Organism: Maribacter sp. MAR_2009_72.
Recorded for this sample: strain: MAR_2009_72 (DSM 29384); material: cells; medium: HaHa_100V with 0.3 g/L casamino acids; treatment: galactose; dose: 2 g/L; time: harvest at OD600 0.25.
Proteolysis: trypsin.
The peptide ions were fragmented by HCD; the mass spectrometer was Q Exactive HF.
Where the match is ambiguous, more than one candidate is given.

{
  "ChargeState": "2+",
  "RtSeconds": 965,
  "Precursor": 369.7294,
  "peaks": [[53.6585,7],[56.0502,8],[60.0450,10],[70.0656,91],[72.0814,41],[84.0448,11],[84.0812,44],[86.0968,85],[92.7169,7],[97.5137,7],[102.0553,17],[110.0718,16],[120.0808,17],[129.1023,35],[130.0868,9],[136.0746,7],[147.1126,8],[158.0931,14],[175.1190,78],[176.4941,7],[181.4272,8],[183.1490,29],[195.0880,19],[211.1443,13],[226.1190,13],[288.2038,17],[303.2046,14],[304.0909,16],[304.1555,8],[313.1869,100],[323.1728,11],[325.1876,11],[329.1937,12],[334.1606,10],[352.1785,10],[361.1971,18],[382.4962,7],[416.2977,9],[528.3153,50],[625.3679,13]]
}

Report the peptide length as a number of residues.
The peptide has 7 residues.

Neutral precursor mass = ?
Subtract 1.00728 from the m/z and multiply the result by 2: 737.444 Da.

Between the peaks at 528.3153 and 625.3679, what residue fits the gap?
Here the gap is 97.0526, a match for proline (P) with its residue mass of 97.0528.

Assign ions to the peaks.
313.1869 = y_6 2+, 70.0656 = P immonium, 86.0968 = L/I immonium, 528.3153 = y_5, 84.0812 = K-NH3 immonium, 72.0814 = V immonium, 129.1023 = y_1-H2O, 183.1490 = a_2, 303.2046 = y_3, 625.3679 = y_6, 211.1443 = b_2, 226.1190 = internal PQ, 325.1876 = internal PQV, 323.1728 = internal PPQ, 84.0448 = Q-NH3 immonium, 130.0868 = y_1-NH3, 147.1126 = y_1

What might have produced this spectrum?
IPPQVGK
Reliability: probable

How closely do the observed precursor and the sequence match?
Calc. m/z 369.7291, error +0.9 ppm.

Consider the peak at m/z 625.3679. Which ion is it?
You are looking at y_6 at m/z 625.3679, which corresponds to the last 6 residues (PPQVGK), charge 1+.

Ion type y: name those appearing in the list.
y1, y3, y5 and y6.

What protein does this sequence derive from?
DNA polymerase III subunit gamma/tau (dnaX, A0ABY0U4B1, Maribacter dokdonensis), residues 102 to 108 (not unique: other genes encoding it, 1).